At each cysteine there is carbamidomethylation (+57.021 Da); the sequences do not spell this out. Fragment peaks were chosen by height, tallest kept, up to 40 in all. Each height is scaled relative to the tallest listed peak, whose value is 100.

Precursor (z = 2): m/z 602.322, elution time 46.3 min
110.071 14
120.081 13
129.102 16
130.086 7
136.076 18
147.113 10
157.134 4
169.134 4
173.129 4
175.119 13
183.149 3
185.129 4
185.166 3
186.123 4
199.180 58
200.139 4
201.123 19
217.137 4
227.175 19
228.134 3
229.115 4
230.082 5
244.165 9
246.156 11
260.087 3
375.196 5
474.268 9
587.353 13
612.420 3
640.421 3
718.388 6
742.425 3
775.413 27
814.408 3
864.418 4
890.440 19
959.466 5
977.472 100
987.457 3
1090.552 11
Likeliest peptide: LLSDGMLVEAR [0.99]
Formula: C51H90N14O17S
Backbone bonds with an ion: 10 of 10
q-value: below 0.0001
Protein: Histone deacetylase 11 (Hdac11, Q91WA3)
Measured neutral mass: 1202.629 Da
Assigned peaks: y9 (977.47), a2 (199.18), y7 (775.41), internal LS (201.12), y8 (890.44), b2 (227.18), y1 (175.12), y5 (587.35), y2 (246.16), y10 (1090.55), y4 (474.27), y6 (718.39), y3 (375.20), y9-H2O (959.47), internal LS-CO (173.13), internal SDG (260.09)

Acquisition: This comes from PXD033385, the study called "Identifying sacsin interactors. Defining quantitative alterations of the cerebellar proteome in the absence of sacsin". The study covers Homo sapiens and Mus musculus. Sample conditions: strain: C57BL/6; material: cerebellum; genotype: Sacs knockout; extract: whole tissue lysate (8 M urea); method: Orbitrap Exploris 480. Digestion enzyme: trypsin. The spectra were recorded with HCD fragmentation.